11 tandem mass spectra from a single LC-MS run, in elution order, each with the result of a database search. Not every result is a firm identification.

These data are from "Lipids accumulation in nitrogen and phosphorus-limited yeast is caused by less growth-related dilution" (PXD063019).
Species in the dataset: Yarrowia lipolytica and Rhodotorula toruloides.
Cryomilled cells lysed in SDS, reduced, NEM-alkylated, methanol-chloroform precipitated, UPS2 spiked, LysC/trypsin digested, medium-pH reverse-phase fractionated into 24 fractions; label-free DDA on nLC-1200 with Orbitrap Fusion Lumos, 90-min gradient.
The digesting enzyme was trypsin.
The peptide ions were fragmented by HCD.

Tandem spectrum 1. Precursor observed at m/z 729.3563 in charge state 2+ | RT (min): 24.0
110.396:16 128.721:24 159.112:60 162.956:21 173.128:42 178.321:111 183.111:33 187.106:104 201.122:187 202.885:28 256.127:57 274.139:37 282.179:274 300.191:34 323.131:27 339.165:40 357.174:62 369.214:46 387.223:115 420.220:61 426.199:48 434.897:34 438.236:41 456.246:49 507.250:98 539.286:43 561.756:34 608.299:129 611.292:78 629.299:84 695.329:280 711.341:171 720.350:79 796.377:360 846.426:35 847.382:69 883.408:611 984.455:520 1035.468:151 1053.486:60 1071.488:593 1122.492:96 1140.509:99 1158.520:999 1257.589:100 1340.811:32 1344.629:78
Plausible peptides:
  LSVSSTSTSTSGTSR | firm, 99%
Precursor mass error: -1.7 ppm
Share of listed intensity explained: 82%
Backbone bonds with an ion: 11 of 14
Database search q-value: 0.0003
Order not fixed by the main ion series: G12-R15
Assignments:
- internal-SV-CO, 159.112
- a2, 173.128
- b2-H2O, 183.111
- internal-SV, 187.106
- b2, 201.122
- internal-SVS-H2O, 256.127
- internal-SVS, 274.139
- b3-H2O, 282.179
- b3, 300.191
- y7-H2O++, 339.165
- b4-H2O, 369.214
- b4, 387.223
- y4, 420.220
- b5-H2O, 456.246
- y5, 507.250
- y6, 608.299
- y13++, 629.299
- y7, 695.329
- precursor-H2O++, 720.350
- y8, 796.377
- y9, 883.408
- y10, 984.455
- y11-H2O, 1053.486
- y11, 1071.488
- y12-H2O, 1140.509
- y12, 1158.520
- y13, 1257.589
- y14, 1344.629

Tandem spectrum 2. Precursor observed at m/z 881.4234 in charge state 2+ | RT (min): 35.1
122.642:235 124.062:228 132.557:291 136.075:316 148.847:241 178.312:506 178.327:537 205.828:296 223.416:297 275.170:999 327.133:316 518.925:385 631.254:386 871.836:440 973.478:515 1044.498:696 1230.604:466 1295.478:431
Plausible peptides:
  GELTMSVAPSRDQENK | tentative, 60%
  something else | tentative, 40%
Assignments:
- b10, 973.478
- y9, 1044.498
- y11, 1230.604

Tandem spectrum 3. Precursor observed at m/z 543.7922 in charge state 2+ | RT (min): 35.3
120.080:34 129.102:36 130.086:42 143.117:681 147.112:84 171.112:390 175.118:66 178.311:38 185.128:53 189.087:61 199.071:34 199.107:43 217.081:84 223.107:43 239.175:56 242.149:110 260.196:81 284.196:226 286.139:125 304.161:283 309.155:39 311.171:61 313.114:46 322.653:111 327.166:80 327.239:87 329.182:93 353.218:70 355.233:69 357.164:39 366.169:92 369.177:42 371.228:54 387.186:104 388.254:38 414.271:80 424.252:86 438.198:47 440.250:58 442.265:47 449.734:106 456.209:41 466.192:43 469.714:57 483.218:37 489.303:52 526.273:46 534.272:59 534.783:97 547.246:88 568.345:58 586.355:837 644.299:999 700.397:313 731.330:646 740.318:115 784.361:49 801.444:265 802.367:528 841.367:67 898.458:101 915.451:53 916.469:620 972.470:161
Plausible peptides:
  GLDTNPTQIK | firm, 99%
Precursor mass error: -1.7 ppm
Share of listed intensity explained: 50%
Backbone bonds with an ion: 8 of 9
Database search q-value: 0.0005
Order not fixed by the main ion series: G1-L2
Assignments:
- y1-H2O, 129.102
- y1-NH3, 130.086
- a2, 143.117
- y1, 147.112
- b2, 171.112
- internal-DT-CO, 189.087
- internal-DT-H2O, 199.071
- internal-PT, 199.107
- internal-DT, 217.081
- internal-QI, 242.149
- y2, 260.196
- b3, 286.139
- internal-PTQ-H2O, 309.155
- internal-PTQ, 327.166
- b4-H2O, 369.177
- y3-NH3, 371.228
- b4, 387.186
- y3, 388.254
- internal-PTQI, 440.250
- y8-H2O++, 449.734
- b5-H2O, 483.218
- y4, 489.303
- precursor-H2O++, 534.783
- y5-H2O, 568.345
- y5, 586.355
- y6, 700.397
- y7, 801.444
- y8-H2O, 898.458
- y8, 916.469
Likely also present: LGLASPGADER [z=2] - y1 175.118, b3 284.196, y2 304.161, b4 355.233, b5 442.265, y5 547.246, y6 644.299, y7 731.330, y8 802.367, y9 915.451, y10 972.470

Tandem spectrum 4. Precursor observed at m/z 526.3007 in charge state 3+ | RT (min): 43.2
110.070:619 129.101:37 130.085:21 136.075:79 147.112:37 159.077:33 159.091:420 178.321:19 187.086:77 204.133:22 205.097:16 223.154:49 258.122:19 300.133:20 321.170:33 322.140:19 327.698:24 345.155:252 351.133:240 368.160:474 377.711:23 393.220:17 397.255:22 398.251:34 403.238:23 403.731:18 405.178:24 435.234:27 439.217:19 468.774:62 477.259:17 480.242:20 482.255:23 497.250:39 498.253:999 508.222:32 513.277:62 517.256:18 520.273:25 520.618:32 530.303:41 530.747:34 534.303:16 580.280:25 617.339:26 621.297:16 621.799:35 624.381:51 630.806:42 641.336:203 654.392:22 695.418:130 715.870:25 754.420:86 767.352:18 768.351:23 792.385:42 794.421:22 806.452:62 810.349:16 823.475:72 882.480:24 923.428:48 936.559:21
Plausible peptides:
  RIQDQLQAVQHLK | firm, 99%
Precursor mass error: -2.7 ppm
Share of listed intensity explained: 31%
Backbone bonds with an ion: 8 of 12
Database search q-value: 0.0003
Order not fixed by the main ion series: R1-Q3, V9-Q10, H11-L12
Assignments:
- immonium H, 110.070
- y1-H2O, 129.101
- y1-NH3, 130.085
- y1, 147.112
- b5++, 321.170
- b6++, 377.711
- y3, 397.255
- b3, 398.251
- y7-NH3++, 403.731
- b8++, 477.259
- b4, 513.277
- y5, 624.381
- b5, 641.336
- y6, 695.418
- b6, 754.420
- y7-NH3, 806.452
- y7, 823.475
- b7, 882.480
- y8, 936.559

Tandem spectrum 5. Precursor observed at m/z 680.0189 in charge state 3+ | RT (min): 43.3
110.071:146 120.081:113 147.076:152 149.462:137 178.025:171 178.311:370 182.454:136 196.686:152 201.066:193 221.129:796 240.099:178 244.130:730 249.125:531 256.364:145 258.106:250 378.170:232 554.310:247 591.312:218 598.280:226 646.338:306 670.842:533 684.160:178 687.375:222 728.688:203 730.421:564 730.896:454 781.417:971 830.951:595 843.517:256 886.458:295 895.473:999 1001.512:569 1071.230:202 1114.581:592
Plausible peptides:
  TFEVTSHQQHIQLSVQR | good, 90%
Precursor mass error: -2.1 ppm
Share of listed intensity explained: 56%
Backbone bonds with an ion: 8 of 16
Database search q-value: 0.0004
Order not fixed by the main ion series: H7-H10, Q12-R17
Assignments:
- immonium H, 110.071
- immonium F, 120.081
- a2, 221.129
- b2, 249.125
- b3, 378.170
- b10++, 598.280
- y16+++, 646.338
- y11++, 687.375
- y6, 730.421
- y12++, 730.896
- y13++, 781.417
- y14++, 830.951
- y7, 843.517
- y15-H2O++, 886.458
- y15++, 895.473

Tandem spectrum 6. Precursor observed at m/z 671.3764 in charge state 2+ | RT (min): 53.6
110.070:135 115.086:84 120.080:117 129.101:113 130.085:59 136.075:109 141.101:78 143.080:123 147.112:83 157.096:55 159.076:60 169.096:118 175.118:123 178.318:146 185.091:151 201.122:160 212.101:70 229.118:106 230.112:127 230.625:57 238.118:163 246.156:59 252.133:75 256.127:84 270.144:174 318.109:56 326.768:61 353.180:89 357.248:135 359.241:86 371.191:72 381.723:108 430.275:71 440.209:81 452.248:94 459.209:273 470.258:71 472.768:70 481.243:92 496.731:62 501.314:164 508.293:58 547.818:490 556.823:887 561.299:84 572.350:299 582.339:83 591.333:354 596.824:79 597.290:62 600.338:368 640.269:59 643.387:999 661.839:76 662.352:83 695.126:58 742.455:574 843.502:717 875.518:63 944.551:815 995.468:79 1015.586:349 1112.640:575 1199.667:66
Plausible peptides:
  AASPATTVAAAALAR | firm, 99%
Precursor mass error: -2.2 ppm
Share of listed intensity explained: 77%
Backbone bonds with an ion: 13 of 14
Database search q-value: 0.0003
Order not fixed by the main ion series: none
Assignments:
- a2, 115.086
- internal-PA-CO, 141.101
- b2, 143.080
- internal-SP-CO, 157.096
- internal-AS, 159.076
- internal-PA, 169.096
- y1, 175.118
- internal-SP, 185.091
- internal-TV, 201.122
- b3-H2O, 212.101
- b3, 230.112
- internal-ASP-H2O, 238.118
- y2, 246.156
- internal-PAT-H2O, 252.133
- internal-ASP, 256.127
- internal-PAT, 270.144
- y3, 359.241
- internal-PATT, 371.191
- y4, 430.275
- internal-PATTV, 470.258
- b6-H2O, 481.243
- y5, 501.314
- y11++, 508.293
- y12-H2O++, 547.818
- y12++, 556.823
- y6, 572.350
- y13-H2O++, 591.333
- y13++, 600.338
- y7, 643.387
- y8, 742.455
- y9, 843.502
- y10, 944.551
- y11, 1015.586
- y12, 1112.640
- y13, 1199.667

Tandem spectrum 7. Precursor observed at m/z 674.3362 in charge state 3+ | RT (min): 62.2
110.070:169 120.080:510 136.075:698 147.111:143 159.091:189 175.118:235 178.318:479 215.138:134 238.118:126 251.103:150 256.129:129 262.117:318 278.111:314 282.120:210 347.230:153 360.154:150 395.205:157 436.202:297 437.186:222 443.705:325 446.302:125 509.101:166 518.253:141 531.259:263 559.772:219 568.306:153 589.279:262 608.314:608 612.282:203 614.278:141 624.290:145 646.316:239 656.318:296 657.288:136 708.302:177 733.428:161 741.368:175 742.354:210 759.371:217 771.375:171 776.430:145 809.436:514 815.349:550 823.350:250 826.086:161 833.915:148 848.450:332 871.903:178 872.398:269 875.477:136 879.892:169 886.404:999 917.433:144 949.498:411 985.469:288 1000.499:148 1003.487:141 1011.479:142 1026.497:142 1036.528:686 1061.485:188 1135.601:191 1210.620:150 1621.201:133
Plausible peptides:
  SGHINVYDVSTDTWVVTK | firm, 99%
Precursor mass error: -1.7 ppm
Share of listed intensity explained: 40%
Backbone bonds with an ion: 12 of 17
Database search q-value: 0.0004
Order not fixed by the main ion series: S1-H3, N5-V6, T13-W14, V16-T17
Assignments:
- immonium H, 110.070
- immonium Y, 136.075
- y1, 147.111
- immonium W, 159.091
- y4-NH3++, 215.138
- b3, 282.120
- y3, 347.230
- b4, 395.205
- b8++, 443.705
- y4, 446.302
- y10++, 568.306
- b6, 608.314
- y6, 733.428
- b7, 771.375
- y7, 848.450
- b8, 886.404
- y8, 949.498
- b9, 985.469
- y9, 1036.528
- y10, 1135.601

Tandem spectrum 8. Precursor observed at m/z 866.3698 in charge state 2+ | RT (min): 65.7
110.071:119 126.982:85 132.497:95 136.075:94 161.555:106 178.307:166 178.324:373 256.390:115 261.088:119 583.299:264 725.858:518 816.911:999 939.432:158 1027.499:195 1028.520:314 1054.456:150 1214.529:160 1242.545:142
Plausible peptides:
  METGASTDFGNVC(+125.05)FK | good, 90%
Precursor mass error: -1.7 ppm
Share of listed intensity explained: 14%
Backbone bonds with an ion: 4 of 14
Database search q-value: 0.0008
Order not fixed by the main ion series: M1-E2, T3-A5, S6-T7, F9-K15
Assignments:
- b2, 261.088
- y7, 939.432
- y8, 1054.456
- y10, 1242.545

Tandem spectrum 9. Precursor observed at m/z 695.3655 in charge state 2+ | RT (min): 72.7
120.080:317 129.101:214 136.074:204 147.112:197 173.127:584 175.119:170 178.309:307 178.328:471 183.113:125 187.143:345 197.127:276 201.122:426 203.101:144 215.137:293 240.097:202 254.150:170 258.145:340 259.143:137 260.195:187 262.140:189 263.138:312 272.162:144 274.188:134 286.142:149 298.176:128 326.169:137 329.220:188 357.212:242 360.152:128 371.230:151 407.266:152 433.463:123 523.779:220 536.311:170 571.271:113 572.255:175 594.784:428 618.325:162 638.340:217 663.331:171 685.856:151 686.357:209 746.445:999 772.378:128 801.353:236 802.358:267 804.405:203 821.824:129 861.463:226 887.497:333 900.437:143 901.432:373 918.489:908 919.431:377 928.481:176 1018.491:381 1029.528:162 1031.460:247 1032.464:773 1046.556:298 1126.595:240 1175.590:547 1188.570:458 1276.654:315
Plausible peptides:
  ITEQGDPLEFLK | firm, 99%
Precursor mass error: -1.7 ppm
Share of listed intensity explained: 36%
Backbone bonds with an ion: 10 of 11
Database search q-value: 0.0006
Order not fixed by the main ion series: P7-L8
Assignments:
- immonium F, 120.080
- y1-H2O, 129.101
- y1, 147.112
- a2, 187.143
- b2-H2O, 197.127
- b2, 215.137
- y2, 260.195
- b3-H2O, 326.169
- y3, 407.266
- y9++, 523.779
- y4, 536.311
- precursor-H2O++, 686.357
- y6, 746.445
- y7, 861.463
- y8, 918.489
- y9-NH3, 1029.528
- y9, 1046.556
- y10, 1175.590
- y11, 1276.654
Likely also present: SLGVMVMVHGDDK [z=2] - b2 201.122, b3 258.145, y2 262.140, b4 357.212, y7 801.353, y9 1031.460

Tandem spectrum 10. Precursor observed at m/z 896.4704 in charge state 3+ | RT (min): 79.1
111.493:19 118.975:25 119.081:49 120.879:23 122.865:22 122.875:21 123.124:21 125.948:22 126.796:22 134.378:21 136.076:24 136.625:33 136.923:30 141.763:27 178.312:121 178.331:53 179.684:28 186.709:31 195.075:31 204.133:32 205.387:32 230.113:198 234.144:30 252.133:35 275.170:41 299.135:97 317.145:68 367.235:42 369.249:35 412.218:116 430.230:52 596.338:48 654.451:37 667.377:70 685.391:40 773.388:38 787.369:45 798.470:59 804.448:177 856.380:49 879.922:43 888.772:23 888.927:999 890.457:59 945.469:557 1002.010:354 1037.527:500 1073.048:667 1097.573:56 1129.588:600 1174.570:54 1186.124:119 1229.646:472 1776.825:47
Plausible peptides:
  TQSILAALLPYDRAPSAQAGSTEAAGK | good, 90%
Precursor mass error: -1.2 ppm
Share of listed intensity explained: 81%
Backbone bonds with an ion: 11 of 26
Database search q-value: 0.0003
Order not fixed by the main ion series: T1-Q2, P10-A14, P15-A24, G26-K27
Assignments:
- immonium Y, 136.076
- y2, 204.133
- b2, 230.113
- y3, 275.170
- b3-H2O, 299.135
- b3, 317.145
- internal-ILAA, 369.249
- b4-H2O, 412.218
- b4, 430.230
- b6-H2O, 596.338
- b7-H2O, 667.377
- b7, 685.391
- b8, 798.470
- y18-H2O++, 879.922
- y18++, 888.927
- precursor-H2O+++, 890.457
- y19++, 945.469
- y20++, 1002.010
- y21++, 1037.527
- y22++, 1073.048
- y23++, 1129.588
- y13, 1174.570
- y24++, 1186.124
- y25++, 1229.646

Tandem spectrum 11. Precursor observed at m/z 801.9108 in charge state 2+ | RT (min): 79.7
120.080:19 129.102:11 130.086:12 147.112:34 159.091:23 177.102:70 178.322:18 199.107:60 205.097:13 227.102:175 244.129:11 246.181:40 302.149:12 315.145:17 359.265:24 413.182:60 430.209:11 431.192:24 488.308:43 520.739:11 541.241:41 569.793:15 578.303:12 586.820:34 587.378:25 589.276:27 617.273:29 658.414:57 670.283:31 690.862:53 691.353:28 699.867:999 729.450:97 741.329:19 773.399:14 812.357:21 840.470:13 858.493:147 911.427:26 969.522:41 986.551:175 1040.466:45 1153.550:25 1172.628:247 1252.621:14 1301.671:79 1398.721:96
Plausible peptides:
  GFPEWQEAAVEIVK | firm, 99%
Precursor mass error: -1.2 ppm
Share of listed intensity explained: 93%
Backbone bonds with an ion: 13 of 13
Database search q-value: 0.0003
Order not fixed by the main ion series: none
Assignments:
- immonium F, 120.080
- y1-H2O, 129.102
- y1-NH3, 130.086
- y1, 147.112
- immonium W, 159.091
- a2, 177.102
- internal-PE-CO, 199.107
- b2, 205.097
- internal-PE, 227.102
- y2, 246.181
- b3, 302.149
- internal-WQ, 315.145
- y3, 359.265
- b4-H2O, 413.182
- b4, 431.192
- y4, 488.308
- internal-PEWQ, 541.241
- y10-NH3++, 578.303
- y10++, 586.820
- y5, 587.378
- a5, 589.276
- b5, 617.273
- y6, 658.414
- internal-PEWQE, 670.283
- y12-H2O++, 690.862
- y12-NH3++, 691.353
- y12++, 699.867
- y7, 729.450
- y13++, 773.399
- y8, 858.493
- y9-NH3, 969.522
- y9, 986.551
- y10, 1172.628
- y11, 1301.671
- y12, 1398.721